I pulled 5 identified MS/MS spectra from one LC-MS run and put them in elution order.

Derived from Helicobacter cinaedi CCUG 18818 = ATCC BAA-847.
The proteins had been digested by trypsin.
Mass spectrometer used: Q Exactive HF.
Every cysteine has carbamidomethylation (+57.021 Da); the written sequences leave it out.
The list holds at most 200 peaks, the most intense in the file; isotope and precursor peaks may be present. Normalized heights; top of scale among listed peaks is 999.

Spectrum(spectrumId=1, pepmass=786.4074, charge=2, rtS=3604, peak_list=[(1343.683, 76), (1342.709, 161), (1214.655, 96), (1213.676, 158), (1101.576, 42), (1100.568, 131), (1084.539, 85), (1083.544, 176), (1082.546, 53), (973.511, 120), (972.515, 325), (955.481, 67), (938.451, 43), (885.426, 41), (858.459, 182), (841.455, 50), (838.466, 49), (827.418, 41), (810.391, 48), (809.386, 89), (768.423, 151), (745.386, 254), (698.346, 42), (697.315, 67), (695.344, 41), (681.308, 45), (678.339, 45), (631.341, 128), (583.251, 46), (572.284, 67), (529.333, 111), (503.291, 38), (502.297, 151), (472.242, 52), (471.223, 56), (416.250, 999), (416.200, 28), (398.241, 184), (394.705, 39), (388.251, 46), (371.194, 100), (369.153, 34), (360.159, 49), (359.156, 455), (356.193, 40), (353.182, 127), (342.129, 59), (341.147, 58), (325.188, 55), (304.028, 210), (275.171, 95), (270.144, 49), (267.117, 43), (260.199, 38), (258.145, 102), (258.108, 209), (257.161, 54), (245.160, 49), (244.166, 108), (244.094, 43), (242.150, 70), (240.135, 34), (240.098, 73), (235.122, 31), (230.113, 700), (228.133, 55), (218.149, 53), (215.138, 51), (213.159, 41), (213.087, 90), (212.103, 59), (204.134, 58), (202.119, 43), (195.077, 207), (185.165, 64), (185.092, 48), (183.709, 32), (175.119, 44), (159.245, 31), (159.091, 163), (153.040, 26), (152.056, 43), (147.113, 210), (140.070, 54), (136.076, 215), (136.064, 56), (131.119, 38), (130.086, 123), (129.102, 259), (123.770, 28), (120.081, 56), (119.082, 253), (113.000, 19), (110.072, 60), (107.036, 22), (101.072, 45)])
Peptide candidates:
1. TQELQNLNENLQK (prob. 0.99)
Theoretical neutral mass: 1570.7951 Da
Explained intensity: 54%
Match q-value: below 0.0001
Protein's organism: Helicobacter cinaedi
Peak annotations: 101.072 = immonium Q; 129.102 = y(1)-H2O; 130.086 = y(1)-NH3; 147.113 = y(1); 202.119 = a(2); 212.103 = b(2)-H2O; 213.087 = b(2)-NH3; 228.133 = internal NL; 230.113 = b(2); 240.098 = internal QE-H2O; 242.150 = internal LQ; 244.094 = internal NE; 257.161 = y(2)-H2O; 258.108 = internal QE; 258.145 = y(2)-NH3; 275.171 = y(2); 341.147 = b(3)-H2O; 342.129 = b(3)-NH3; 353.182 = internal QEL-H2O; 356.193 = internal LQN; 359.156 = b(3); 360.159 = b(3) isotope; 371.194 = internal QEL; 388.251 = y(3); 471.223 = internal NLNE; 472.242 = b(4); 502.297 = y(4); 631.341 = y(5); 697.315 = b(6)-NH3; 745.386 = y(6); 827.418 = b(7); 841.455 = y(7)-NH3; 858.459 = y(7); 955.481 = y(8)-NH3; 972.515 = y(8); 973.511 = y(8) isotope; 1082.546 = y(9)-H2O; 1083.544 = y(9)-NH3; 1084.539 = y(9)-NH3 isotope; 1100.568 = y(9); 1101.576 = y(9) isotope; 1213.676 = y(10); 1342.709 = y(11)

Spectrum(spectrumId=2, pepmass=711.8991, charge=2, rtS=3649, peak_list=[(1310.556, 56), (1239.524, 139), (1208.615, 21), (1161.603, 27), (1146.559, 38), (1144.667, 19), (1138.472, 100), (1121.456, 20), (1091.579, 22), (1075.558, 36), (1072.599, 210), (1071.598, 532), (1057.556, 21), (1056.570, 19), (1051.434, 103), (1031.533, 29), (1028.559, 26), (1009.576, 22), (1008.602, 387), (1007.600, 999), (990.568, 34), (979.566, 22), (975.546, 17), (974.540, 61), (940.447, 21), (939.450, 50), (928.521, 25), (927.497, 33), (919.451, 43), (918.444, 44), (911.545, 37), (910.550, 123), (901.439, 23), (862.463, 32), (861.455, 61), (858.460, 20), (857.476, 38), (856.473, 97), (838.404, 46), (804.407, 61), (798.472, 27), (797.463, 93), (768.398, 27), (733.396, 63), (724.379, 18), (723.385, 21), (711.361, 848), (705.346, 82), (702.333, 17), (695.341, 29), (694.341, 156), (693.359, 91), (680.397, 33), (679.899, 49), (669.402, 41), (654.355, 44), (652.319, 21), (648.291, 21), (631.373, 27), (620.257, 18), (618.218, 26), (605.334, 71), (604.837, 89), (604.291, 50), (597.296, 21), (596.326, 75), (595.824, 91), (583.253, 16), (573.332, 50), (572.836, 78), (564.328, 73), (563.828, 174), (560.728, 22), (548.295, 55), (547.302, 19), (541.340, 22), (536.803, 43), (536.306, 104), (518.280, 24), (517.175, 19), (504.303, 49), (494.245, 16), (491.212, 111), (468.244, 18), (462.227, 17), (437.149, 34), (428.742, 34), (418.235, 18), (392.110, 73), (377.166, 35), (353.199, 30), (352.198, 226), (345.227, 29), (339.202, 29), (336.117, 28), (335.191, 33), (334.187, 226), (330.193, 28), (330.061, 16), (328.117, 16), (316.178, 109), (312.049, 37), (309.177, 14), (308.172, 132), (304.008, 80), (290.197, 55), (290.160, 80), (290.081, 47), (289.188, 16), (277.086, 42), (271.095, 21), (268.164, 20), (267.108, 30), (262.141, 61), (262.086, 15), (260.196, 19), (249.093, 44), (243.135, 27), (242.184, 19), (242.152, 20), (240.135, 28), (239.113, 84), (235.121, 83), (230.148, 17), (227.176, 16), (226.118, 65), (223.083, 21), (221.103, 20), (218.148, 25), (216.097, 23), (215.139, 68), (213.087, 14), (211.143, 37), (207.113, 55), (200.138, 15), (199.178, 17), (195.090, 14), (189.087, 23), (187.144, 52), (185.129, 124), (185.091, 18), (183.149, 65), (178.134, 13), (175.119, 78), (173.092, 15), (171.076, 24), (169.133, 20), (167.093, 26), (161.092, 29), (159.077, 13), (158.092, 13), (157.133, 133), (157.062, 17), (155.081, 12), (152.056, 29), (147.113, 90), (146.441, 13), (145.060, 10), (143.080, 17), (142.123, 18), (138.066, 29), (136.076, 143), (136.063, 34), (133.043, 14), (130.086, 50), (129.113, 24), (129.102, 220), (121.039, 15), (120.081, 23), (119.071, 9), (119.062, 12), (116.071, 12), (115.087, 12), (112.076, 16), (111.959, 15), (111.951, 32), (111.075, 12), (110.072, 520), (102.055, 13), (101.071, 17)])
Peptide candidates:
1. LTHPLQQM[+15.9949]LGLR (prob. 0.99)
Theoretical neutral mass: 1421.7813 Da
Explained intensity: 41%
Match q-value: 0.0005
Protein's organism: Helicobacter cinaedi
Peak annotations: 101.071 = immonium Q; 110.072 = immonium H; 111.075 = immonium H isotope; 129.113 = immonium R; 158.092 = y(1)-NH3; 175.119 = y(1); 187.144 = a(2); 215.139 = b(2); 334.187 = b(3)-H2O; 335.191 = b(3)-H2O isotope; 339.202 = internal PLQ; 345.227 = y(3); 352.198 = b(3); 353.199 = b(3) isotope; 504.303 = y(9)-CH4SO++; 536.306 = y(9)++; 536.803 = y(9)++ isotope; 572.836 = y(10)-CH4SO++; 573.332 = y(10)-CH4SO++ isotope; 604.837 = y(10)++; 605.334 = y(10)++ isotope; 669.402 = y(6)-CH4SO; 679.899 = p-CH4SO++; 680.397 = p-CH4SO++ isotope; 733.396 = y(6); 797.463 = y(7)-CH4SO; 798.472 = y(7)-CH4SO isotope; 861.455 = y(7); 862.463 = y(7) isotope; 910.550 = y(8)-CH4SO; 911.545 = y(8)-CH4SO isotope; 974.540 = y(8); 975.546 = y(8) isotope; 1007.600 = y(9)-CH4SO; 1008.602 = y(9)-CH4SO isotope; 1071.598 = y(9); 1072.599 = y(9) isotope; 1144.667 = y(10)-CH4SO

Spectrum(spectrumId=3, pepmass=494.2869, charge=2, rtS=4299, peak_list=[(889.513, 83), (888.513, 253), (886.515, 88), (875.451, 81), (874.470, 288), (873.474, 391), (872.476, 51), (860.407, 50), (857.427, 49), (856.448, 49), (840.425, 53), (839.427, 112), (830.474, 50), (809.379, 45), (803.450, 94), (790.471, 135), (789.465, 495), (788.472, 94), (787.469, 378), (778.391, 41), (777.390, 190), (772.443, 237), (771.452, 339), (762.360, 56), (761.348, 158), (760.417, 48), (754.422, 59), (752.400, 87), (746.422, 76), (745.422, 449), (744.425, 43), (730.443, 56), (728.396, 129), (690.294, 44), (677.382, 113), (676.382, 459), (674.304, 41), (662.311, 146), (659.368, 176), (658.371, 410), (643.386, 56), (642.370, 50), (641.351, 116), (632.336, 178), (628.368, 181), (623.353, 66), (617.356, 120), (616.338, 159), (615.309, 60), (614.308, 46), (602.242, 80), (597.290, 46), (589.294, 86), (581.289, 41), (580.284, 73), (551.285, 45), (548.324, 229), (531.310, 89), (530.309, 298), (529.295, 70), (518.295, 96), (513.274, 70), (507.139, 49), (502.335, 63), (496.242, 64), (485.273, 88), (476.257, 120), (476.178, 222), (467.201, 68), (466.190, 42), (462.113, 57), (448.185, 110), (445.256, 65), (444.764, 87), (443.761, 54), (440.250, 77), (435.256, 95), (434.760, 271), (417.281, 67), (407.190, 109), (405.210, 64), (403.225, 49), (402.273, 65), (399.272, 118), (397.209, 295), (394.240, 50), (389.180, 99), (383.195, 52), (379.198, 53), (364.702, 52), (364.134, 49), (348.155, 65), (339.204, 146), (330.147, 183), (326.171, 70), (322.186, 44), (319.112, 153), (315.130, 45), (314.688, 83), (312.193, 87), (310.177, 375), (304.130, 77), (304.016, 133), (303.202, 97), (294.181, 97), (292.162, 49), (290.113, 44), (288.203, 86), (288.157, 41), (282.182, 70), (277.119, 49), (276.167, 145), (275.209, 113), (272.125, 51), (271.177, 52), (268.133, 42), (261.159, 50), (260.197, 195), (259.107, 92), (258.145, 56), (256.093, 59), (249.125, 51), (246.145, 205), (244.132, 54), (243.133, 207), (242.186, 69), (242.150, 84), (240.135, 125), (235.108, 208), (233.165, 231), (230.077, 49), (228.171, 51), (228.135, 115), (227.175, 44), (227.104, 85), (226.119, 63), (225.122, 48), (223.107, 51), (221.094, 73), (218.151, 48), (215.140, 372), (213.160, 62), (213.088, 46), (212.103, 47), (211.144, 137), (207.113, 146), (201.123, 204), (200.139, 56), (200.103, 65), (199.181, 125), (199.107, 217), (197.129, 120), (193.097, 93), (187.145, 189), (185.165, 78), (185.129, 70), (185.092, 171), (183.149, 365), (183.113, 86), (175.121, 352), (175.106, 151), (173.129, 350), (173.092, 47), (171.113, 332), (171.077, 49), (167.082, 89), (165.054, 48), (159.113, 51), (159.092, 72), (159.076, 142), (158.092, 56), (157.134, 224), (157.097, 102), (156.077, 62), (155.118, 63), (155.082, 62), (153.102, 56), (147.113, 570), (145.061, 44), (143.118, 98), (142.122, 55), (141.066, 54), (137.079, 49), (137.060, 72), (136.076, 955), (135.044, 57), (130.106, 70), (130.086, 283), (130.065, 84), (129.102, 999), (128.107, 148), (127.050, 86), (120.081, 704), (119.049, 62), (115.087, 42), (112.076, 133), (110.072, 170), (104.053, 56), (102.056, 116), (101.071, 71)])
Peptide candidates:
1. TPLQM[+15.9949]LLR (prob. 0.90)
Theoretical neutral mass: 986.5583 Da
Explained intensity: 14%
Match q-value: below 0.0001
Peak annotations: 101.071 = immonium Q; 104.053 = immonium M; 158.092 = y(1)-NH3; 171.113 = a(2); 175.121 = y(1); 199.107 = b(2); 271.177 = y(2)-NH3; 288.203 = y(2); 294.181 = b(3)-H2O; 312.193 = b(3); 440.250 = b(4); 443.761 = y(7)++; 530.309 = y(4)-H2O; 531.310 = y(4)-H2O isotope; 548.324 = y(4); 676.382 = y(5); 677.382 = y(5) isotope; 772.443 = y(6)-NH3; 789.465 = y(6); 790.471 = y(6) isotope; 886.515 = y(7)

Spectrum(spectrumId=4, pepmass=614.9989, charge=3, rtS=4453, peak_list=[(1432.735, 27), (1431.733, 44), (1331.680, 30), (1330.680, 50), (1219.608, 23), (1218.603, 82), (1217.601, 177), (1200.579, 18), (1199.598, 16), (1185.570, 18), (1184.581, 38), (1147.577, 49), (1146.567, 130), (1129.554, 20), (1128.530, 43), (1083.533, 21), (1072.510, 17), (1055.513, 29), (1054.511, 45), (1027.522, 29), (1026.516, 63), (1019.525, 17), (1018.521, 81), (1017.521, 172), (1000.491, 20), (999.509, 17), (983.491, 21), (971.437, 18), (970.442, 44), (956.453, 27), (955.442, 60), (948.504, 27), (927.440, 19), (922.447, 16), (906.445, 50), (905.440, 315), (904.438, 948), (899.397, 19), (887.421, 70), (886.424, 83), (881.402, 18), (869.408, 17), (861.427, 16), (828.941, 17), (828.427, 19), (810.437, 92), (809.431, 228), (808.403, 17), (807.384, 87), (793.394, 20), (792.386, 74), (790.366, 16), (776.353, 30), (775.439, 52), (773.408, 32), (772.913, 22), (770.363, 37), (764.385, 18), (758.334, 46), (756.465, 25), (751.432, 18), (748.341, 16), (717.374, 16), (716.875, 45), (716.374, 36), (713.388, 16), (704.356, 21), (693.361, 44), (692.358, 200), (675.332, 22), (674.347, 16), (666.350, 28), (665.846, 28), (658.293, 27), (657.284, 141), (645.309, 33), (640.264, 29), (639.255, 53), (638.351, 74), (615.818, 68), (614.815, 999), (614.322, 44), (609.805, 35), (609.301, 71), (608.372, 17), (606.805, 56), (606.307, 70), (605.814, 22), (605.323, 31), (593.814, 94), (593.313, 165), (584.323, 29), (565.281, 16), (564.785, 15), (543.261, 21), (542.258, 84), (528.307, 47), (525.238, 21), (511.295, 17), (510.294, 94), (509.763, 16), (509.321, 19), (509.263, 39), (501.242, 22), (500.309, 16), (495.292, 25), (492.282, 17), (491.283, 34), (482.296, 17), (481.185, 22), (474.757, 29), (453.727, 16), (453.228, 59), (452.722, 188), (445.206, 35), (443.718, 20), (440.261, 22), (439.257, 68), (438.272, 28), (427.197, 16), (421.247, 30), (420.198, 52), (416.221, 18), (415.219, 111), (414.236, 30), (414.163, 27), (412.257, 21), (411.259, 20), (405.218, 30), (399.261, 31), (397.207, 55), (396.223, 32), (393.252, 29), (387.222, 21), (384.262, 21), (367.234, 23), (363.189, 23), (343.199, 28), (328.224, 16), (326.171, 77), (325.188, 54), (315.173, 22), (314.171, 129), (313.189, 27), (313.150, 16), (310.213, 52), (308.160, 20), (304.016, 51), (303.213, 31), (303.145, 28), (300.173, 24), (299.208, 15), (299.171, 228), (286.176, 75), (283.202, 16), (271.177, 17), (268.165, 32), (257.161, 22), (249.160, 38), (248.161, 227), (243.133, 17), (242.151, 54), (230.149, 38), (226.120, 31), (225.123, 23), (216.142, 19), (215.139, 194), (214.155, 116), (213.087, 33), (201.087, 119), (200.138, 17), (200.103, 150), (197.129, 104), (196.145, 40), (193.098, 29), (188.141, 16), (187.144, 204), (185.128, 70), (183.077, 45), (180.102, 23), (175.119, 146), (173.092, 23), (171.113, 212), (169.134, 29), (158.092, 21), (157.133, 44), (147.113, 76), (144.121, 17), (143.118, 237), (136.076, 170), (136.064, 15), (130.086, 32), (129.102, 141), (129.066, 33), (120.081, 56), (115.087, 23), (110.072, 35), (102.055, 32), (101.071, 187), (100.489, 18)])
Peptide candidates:
1. VAQITLAELPDSNKDTK (prob. 0.99)
Theoretical neutral mass: 1841.9735 Da
Explained intensity: 60%
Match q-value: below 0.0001
Protein's organism: Helicobacter cinaedi
Peak annotations: 101.071 = immonium Q; 102.055 = immonium E; 129.102 = y(1)-H2O; 130.086 = y(1)-NH3; 143.118 = a(2); 144.121 = a(2) isotope; 147.113 = y(1); 157.133 = internal LA-CO; 171.113 = b(2); 173.092 = y(3)-H2O++; 183.077 = internal AE-H2O; 185.128 = internal LA; 187.144 = internal IT-CO; 197.129 = internal IT-H2O; 200.103 = internal AQ; 201.087 = internal AE; 213.087 = internal PD; 214.155 = internal QI-CO; 215.139 = internal IT; 216.142 = internal IT isotope; 225.123 = internal EL-H2O; 230.149 = y(2)-H2O; 242.151 = internal QI; 243.133 = internal EL; 248.161 = y(2); 268.165 = internal TLA-H2O; 271.177 = a(3); 286.176 = internal TLA; 299.171 = b(3); 300.173 = b(3) isotope; 310.213 = internal ITL-H2O; 313.189 = internal AQI; 314.171 = internal LAE; 315.173 = internal LAE isotope; 325.188 = internal QIT-H2O; 326.171 = internal LPD; 328.224 = internal ITL; 343.199 = internal QIT; 363.189 = y(3); 384.262 = a(4); 399.261 = internal ITLA; 412.257 = b(4); 414.163 = internal PDSN; 414.236 = internal AQIT; 415.219 = internal TLAE; 416.221 = internal TLAE isotope; 443.718 = y(8)-H2O++; 445.206 = internal DSNK; 452.722 = y(8)++; 491.283 = y(4); 492.282 = y(4) isotope; 495.292 = b(5)-H2O; 509.263 = y(9)++; 509.763 = y(9)++ isotope; 542.258 = internal PDSNK; 543.261 = internal PDSNK isotope; 564.785 = y(10)-H2O++; 605.323 = y(5); 608.372 = b(6)-H2O; 609.301 = y(11)++; 609.805 = y(11)++ isotope; 657.284 = internal PDSNKD; 658.293 = internal PDSNKD isotope; 665.846 = y(12)++; 666.350 = y(12)++ isotope; 674.347 = y(6)-H2O; 675.332 = y(6)-NH3; 692.358 = y(6); 693.361 = y(6) isotope; 716.374 = y(13)++; 716.875 = y(13)++ isotope; 717.374 = y(13)++ 2nd isotope; 772.913 = y(14)++; 773.408 = y(14)++ isotope; 807.384 = y(7); 828.427 = y(15)-NH3++; 886.424 = y(8)-H2O; 887.421 = y(8)-H2O isotope; 904.438 = y(8); 905.440 = y(8) isotope; 906.445 = y(8) 2nd isotope; 999.509 = y(9)-H2O; 1000.491 = y(9)-NH3; 1017.521 = y(9); 1018.521 = y(9) isotope; 1019.525 = y(9) 2nd isotope; 1146.567 = y(10); 1147.577 = y(10) isotope; 1199.598 = y(11)-H2O; 1200.579 = y(11)-NH3; 1217.601 = y(11); 1218.603 = y(11) isotope; 1219.608 = y(11) 2nd isotope; 1330.680 = y(12); 1331.680 = y(12) isotope; 1431.733 = y(13); 1432.735 = y(13) isotope

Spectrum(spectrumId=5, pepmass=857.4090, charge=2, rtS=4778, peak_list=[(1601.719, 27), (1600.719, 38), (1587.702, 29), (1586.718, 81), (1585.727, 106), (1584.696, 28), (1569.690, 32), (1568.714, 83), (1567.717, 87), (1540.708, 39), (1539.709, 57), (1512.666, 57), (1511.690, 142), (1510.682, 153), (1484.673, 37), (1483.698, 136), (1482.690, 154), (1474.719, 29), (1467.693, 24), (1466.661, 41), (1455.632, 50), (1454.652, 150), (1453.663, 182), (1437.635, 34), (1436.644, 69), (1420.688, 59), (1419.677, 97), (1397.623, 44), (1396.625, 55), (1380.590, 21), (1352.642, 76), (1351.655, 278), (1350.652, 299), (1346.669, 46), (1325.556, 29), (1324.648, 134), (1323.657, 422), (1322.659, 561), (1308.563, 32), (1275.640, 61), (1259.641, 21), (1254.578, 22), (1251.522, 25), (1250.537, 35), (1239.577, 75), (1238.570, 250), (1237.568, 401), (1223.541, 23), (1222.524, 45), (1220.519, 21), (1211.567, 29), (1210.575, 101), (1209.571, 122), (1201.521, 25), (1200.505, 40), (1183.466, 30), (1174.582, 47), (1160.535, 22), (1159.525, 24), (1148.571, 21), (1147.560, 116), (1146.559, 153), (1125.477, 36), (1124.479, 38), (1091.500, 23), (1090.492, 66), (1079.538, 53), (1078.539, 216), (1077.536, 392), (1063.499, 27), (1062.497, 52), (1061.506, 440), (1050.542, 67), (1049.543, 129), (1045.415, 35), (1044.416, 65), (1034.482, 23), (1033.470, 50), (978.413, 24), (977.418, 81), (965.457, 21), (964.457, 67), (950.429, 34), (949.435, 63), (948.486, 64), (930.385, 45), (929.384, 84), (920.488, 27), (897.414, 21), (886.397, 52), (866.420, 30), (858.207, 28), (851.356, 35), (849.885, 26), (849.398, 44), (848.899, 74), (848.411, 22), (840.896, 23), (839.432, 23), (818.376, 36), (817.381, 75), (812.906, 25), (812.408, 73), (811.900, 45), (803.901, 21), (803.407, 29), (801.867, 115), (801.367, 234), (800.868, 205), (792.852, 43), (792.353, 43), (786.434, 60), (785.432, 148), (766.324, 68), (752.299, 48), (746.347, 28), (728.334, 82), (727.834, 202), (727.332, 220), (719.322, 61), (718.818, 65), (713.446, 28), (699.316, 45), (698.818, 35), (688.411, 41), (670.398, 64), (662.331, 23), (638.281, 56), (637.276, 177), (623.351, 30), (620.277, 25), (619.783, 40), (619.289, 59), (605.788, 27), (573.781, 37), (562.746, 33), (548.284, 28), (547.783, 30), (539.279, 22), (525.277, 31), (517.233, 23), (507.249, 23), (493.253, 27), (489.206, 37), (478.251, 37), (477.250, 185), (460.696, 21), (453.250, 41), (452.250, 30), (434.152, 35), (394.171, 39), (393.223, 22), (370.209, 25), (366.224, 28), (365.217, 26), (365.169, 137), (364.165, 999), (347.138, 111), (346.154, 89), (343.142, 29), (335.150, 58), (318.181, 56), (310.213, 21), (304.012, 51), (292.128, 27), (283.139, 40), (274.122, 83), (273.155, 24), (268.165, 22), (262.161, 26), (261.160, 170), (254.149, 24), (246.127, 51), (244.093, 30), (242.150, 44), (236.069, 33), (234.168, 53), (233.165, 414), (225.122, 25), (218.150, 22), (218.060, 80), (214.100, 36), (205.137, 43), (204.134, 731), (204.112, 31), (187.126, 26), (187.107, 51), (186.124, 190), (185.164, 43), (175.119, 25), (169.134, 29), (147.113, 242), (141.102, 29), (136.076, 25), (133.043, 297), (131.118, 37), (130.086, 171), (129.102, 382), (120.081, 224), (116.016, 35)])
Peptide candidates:
1. IFGPVRDYECLCGK (prob. 0.99)
Theoretical neutral mass: 1712.8014 Da
Explained intensity: 71%
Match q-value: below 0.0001
Protein's organism: Helicobacter cinaedi
Peak annotations: 120.081 = immonium F; 129.102 = y(1)-H2O; 130.086 = y(1)-NH3; 133.043 = immonium C(cam); 136.076 = immonium Y; 147.113 = y(1); 186.124 = y(2)-H2O; 187.107 = y(2)-NH3; 187.126 = y(2)-H2O isotope; 204.134 = y(2); 205.137 = y(2) isotope; 218.060 = internal CG; 233.165 = a(2); 234.168 = a(2) isotope; 246.127 = internal CL-CO; 254.149 = internal GPV; 261.160 = b(2); 262.161 = b(2) isotope; 274.122 = internal CL; 318.181 = b(3); 346.154 = y(3)-H2O; 347.138 = y(3)-NH3; 364.165 = y(3); 365.169 = y(3) isotope; 393.223 = b(7)++; 434.152 = internal CLC; 477.250 = y(4); 478.251 = y(4) isotope; 539.279 = b(9)++; 619.289 = b(10)++; 637.276 = y(5); 638.281 = y(5) isotope; 670.398 = b(6); 698.818 = y(11)++; 699.316 = y(11)++ isotope; 718.818 = y(12)-NH3++; 719.322 = y(12)-NH3++ isotope; 727.332 = y(12)++; 727.834 = y(12)++ isotope; 728.334 = y(12)++ 2nd isotope; 766.324 = y(6); 785.432 = b(7); 786.434 = b(7) isotope; 792.353 = y(13)-NH3++; 792.852 = y(13)-NH3++ isotope; 800.868 = y(13)++; 801.367 = y(13)++ isotope; 801.867 = y(13)++ 2nd isotope; 848.411 = p-H2O++; 848.899 = p-NH3++; 849.398 = p-NH3++ isotope; 929.384 = y(7); 930.385 = y(7) isotope; 948.486 = b(8); 1044.416 = y(8); 1045.415 = y(8) isotope; 1049.543 = a(9); 1050.542 = a(9) isotope; 1077.536 = b(9); 1078.539 = b(9) isotope; 1079.538 = b(9) 2nd isotope; 1200.505 = y(9); 1209.571 = a(10); 1210.575 = a(10) isotope; 1237.568 = b(10); 1238.570 = b(10) isotope; 1239.577 = b(10) 2nd isotope; 1322.659 = a(11); 1323.657 = a(11) isotope; 1350.652 = b(11); 1351.655 = b(11) isotope; 1396.625 = y(11); 1397.623 = y(11) isotope; 1436.644 = y(12)-NH3; 1453.663 = y(12); 1482.690 = a(12); 1483.698 = a(12) isotope; 1510.682 = b(12); 1511.690 = b(12) isotope; 1539.709 = a(13); 1540.708 = a(13) isotope; 1567.717 = b(13); 1568.714 = b(13) isotope; 1600.719 = y(13); 1601.719 = y(13) isotope